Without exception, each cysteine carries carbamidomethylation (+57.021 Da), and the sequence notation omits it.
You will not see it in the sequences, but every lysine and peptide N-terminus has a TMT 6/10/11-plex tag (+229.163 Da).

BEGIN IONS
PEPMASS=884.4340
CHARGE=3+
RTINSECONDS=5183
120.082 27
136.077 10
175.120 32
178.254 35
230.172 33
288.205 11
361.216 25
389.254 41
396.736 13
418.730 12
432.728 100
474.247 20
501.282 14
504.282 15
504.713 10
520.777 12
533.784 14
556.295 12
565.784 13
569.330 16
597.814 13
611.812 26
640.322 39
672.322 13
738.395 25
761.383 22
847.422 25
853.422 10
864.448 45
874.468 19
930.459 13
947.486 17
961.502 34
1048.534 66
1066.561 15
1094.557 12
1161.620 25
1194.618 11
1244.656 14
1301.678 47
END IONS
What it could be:
  REAYDM(+15.99)FQGM(+15.99)ISSIQEDTIR (99%)
Chemical formula: C109[13C]4H180N29[15N]O39S2 | Error: +8.7 ppm | Intensity explained: 65% | From protein: Protein translocase subunit SecA (secA, Q24MT3) | Protein positions: 753-772 | Organism: Desulfitobacterium hafniense
Peaks accounted for: imm F = 120.08 | imm Y = 136.08 | y(1) = 175.12 | cleaved tag = 230.17 | y(2) = 288.21 | y(3) = 389.25 | b(5)^2 = 432.73 | y(4) = 504.28 | b(3)-17 = 569.33 | b(9)^2 = 672.32 | y(6) = 761.38 | b(5)-17 = 847.42 | b(5) = 864.45 | y(7) = 874.47 | b(6)-64 = 947.49 | y(8) = 961.50 | y(9) = 1048.53 | b(7)-64 = 1094.56 | y(10) = 1161.62 | y(11)-64 = 1244.66 | y(12)-64 = 1301.68

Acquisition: Organism: Desulfitobacterium hafniense DCB-2. Conditions of this sample: strain: DCB-2; material: cells; extract: OFF-Gel peptide fraction; fraction: 01. The digest was prepared with trypsin. Spectra were recorded on Orbitrap Fusion Lumos using HCD fragmentation.